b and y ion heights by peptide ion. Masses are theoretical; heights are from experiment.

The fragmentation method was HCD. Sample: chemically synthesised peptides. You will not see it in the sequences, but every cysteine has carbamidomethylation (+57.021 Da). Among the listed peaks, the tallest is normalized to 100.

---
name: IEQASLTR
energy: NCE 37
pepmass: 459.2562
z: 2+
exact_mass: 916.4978
x: [175.119,238.645,243.134,276.167,371.193,389.251,476.283,547.320,675.378,804.421]
h: [30,1,23,25,4,16,51,75,100,54]
assignment: ["y1","y4^2","b2","y2","b3","y3","y4","y5","y6","y7"]

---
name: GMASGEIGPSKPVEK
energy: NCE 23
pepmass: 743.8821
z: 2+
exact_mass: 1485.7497
x: [147.113,189.069,260.106,276.155,472.277,533.202,570.817,614.333,646.286,649.851,703.308,784.456,841.478,887.393,954.562,1015.488,1140.626,1211.609,1227.658,1340.651]
h: [7,5,5,7,40,24,8,41,34,49,14,47,100,6,49,17,6,6,9,8]
assignment: ["y1","b2","b3","y2","y4","b6","y11^2","y12^2","b7","y13^2","b8","y7","y8","b10","y9","b11","y11","b13","y12","b14"]

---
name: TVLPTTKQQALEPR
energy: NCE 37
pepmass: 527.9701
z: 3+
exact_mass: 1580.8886
x: [175.119,201.123,272.172,314.207,401.214,485.277,514.298,535.801,585.336,586.325,634.852,691.394,713.394,841.453,869.509,969.548,1070.595,1171.643,1268.696]
h: [14,89,100,4,11,12,18,13,29,25,37,6,37,58,1,18,18,12,2]
assignment: ["y1","b2","y2","b3","y3","y8^2","y4","y9^2","y5","y10^2","y11^2","y12^2","y6","y7","b8","y8","y9","y10","y11"]

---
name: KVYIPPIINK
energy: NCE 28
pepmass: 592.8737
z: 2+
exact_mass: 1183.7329
x: [147.113,228.171,261.156,341.218,374.240,391.234,504.318,584.377,601.371,681.429,794.513,811.508,924.592,957.577,1038.635,1056.645]
h: [3,8,9,2,4,5,19,11,2,100,10,6,5,30,1,12]
assignment: ["y1","b2","y2","y6^2","y3","b3","b4","y5","b5","y6","y7","b7","b8","y8","b9","y9"]

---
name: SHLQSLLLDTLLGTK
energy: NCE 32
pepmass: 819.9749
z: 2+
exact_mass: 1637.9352
x: [147.113,225.098,248.160,305.182,338.182,418.266,466.241,504.280,531.350,553.273,554.803,632.398,666.357,747.425,776.459,779.441,860.509,892.525,973.593,1007.552,1086.677,1108.600,1173.709,1221.684,1301.767,1334.768,1391.789,1414.852]
h: [7,100,6,17,49,12,13,2,4,6,3,12,9,10,6,9,17,4,16,5,11,4,22,3,21,2,2,25]
assignment: ["y1","b2","y2","y3","b3","y4","b4","b9^2","y5","b5","b10^2","y6","b6","y7","y14^2","b7","y8","b8","y9","b9","y10","b10","y11","b11","y12","b12","b13","y13"]

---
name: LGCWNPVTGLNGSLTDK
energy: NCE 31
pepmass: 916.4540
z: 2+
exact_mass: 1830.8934
x: [147.113,262.140,331.143,363.187,476.271,517.223,563.304,601.325,620.325,631.266,728.318,734.368,847.452,904.473,1005.521,1104.589,1201.642,1315.685,1501.765]
h: [5,4,32,8,6,3,4,3,11,7,2,16,3,25,33,8,100,20,5]
assignment: ["y1","y2","b3","y3","y4","b4","y5","y12^2","y6","b5","b6","y7","y8","y9","y10","y11","y12","y13","y14"]

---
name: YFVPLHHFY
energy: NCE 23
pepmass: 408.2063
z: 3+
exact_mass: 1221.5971
x: [182.081,311.139,329.150,407.206,410.207,447.735,456.740,466.208,507.260,521.269,530.274,603.267,716.352,813.404,894.462]
h: [6,14,6,100,4,4,54,4,4,2,32,7,4,37,1]
assignment: ["y1","b2","y2","y6^2","b3","b7^2","y7^2","y3","b4","b8^2","y8^2","y4","y5","y6","b7"]

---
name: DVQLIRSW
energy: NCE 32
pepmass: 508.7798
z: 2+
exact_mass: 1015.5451
x: [205.097,215.103,292.129,343.161,448.230,456.245,561.314,674.398,725.430,802.457,812.462]
h: [25,32,13,32,44,7,68,94,6,100,10]
assignment: ["y1","b2","y2","b3","y3","b4","y4","y5","b6","y6","b7"]

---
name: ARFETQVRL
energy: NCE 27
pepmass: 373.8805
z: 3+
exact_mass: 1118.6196
x: [132.102,194.139,228.146,252.632,288.203,303.156,375.214,387.271,494.770,504.257,515.330,524.799,605.304,616.378,733.363]
h: [4,1,36,5,25,6,32,100,3,66,56,2,15,13,4]
assignment: ["y1","y3^2","b2","b4^2","y2","b5^2","b3","y3","b8^2","b4","y4","y8^2","b5","y5","b6"]

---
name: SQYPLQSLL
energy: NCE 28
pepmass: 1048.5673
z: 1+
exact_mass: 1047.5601
x: [216.098,245.186,379.161,460.277,476.214,589.298,670.413,717.357,804.389,833.477,917.473]
h: [22,2,17,11,8,14,100,19,15,40,12]
assignment: ["b2","y2","b3","y4","b4","b5","y6","b6","b7","y7","b8"]

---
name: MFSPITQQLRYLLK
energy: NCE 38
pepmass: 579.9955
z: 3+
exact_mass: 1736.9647
x: [147.113,187.144,260.197,279.116,366.148,581.851,638.393,686.919,692.445,730.435,805.529,933.588,1061.647,1162.694]
h: [100,19,39,39,17,44,19,61,18,18,21,24,36,94]
assignment: ["y1","y3^2","y2","b2","b3","y9^2","y10^2","y11^2","y5","y12^2","y6","y7","y8","y9"]